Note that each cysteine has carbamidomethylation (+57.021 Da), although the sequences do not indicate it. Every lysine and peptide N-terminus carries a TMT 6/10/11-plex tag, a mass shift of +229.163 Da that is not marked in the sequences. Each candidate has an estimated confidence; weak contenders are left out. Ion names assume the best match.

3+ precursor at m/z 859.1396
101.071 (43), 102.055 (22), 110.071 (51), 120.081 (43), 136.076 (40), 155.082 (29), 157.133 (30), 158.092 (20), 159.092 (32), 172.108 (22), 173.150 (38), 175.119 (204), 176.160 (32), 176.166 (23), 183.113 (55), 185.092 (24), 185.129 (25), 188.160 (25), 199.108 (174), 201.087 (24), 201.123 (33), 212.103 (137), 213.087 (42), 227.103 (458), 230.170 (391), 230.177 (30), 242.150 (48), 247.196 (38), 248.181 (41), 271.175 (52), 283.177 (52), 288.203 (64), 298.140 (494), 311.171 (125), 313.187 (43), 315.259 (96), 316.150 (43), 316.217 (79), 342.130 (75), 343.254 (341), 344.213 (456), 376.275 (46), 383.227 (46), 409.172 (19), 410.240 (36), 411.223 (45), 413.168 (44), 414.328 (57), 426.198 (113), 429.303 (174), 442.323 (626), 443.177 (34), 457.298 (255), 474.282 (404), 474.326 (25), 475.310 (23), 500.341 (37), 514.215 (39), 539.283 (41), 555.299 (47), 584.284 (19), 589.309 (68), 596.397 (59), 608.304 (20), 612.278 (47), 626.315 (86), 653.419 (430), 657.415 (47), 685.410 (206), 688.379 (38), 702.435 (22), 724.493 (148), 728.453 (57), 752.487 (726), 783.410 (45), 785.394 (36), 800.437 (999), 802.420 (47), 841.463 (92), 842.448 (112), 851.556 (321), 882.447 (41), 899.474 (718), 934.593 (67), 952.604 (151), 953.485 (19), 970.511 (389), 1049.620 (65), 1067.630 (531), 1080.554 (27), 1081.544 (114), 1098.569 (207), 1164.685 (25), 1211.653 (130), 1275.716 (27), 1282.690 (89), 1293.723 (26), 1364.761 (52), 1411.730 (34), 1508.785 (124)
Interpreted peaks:
y1 +R	175.12
y2 +L	288.20
y3 +W	474.28
y4 +D	589.31
y5 +V	688.38
y6 +N	802.42
y7 +P	899.47
y8 +A	970.51
y9 +Q	1098.57
y10 +L	1211.65
y11 +A	1282.69
y12 +E	1411.73
y13 +P	1508.79
b1 +I	343.25
b2 +V	442.32
b4 +PG	596.40
b5 +G	653.42
b6 +V	752.49
b7 +V	851.56
b8 +T	952.60
b9 +D	1067.63
b10 +P	1164.69
b11 +E	1293.72
b12 +A	1364.76
y1-NH3	158.09
y2-NH3	271.18
y6-NH3	785.39
y7-NH3	882.45
y8-NH3	953.49
y9-H2O	1080.55
y9-NH3	1081.54
b8-H2O	934.59
b9-H2O	1049.62
b11-H2O	1275.72
a1	315.26
a2	414.33
a6	724.49
int. PG	155.08
int. AL-CO	157.13
int. VT-H2O	183.11
int. DP-CO	185.09
int. AL	185.13
int. PE-CO	199.11
int. EA	201.09
int. VT	201.12
int. PN	212.10
int. DP	213.09
int. PE	227.10
int. LQ	242.15
int. PEA	298.14
int. PNV	311.17
int. ALQ	313.19
int. VTD	316.15
int. DPE	342.13
int. LQAP	410.24
int. PEAL	411.22
int. DPEA	413.17
int. PNVD	426.20
int. TDPE	443.18
int. PEALQ	539.28
int. PNVDW	612.28
immonium Q	101.07
immonium E	102.06
immonium W	159.09
whole tag	230.17
Peptide call: IVPGGVVTDPEALQAPNVDWLR [secure]
Mods: only the fixed ones | Elemental formula: C114[13C]4H188N29[15N]O34 | Intensity explained: 73% | Bonds covered: 20 of 21 | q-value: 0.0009 | From protein: D-2-hydroxyglutarate dehydrogenase, mitochondrial (D2HGDH, Q8N465) | Protein positions: 73-94 | Protein's organism: Homo sapiens | Precursor neutral mass: 2574.397 Da | Residues whose order the peaks leave open: P3-G4

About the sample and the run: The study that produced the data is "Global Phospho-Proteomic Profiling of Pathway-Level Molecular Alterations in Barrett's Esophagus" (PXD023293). Source organism: Homo sapiens. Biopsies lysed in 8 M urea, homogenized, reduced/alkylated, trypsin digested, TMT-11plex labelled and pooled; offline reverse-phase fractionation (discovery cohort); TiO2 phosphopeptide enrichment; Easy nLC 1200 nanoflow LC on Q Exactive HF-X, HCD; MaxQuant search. Experimental condition: material: esophageal biopsy; multiplexed: Barrett's esophagus, paired adjacent normal and non-Barrett's control biopsies. The peptides come from proteins digested with trypsin. Spectra were acquired on Q Exactive HF-X. These are deconvoluted peaks, so an ion of higher charge, the precursor included, can appear at its 1+ m/z.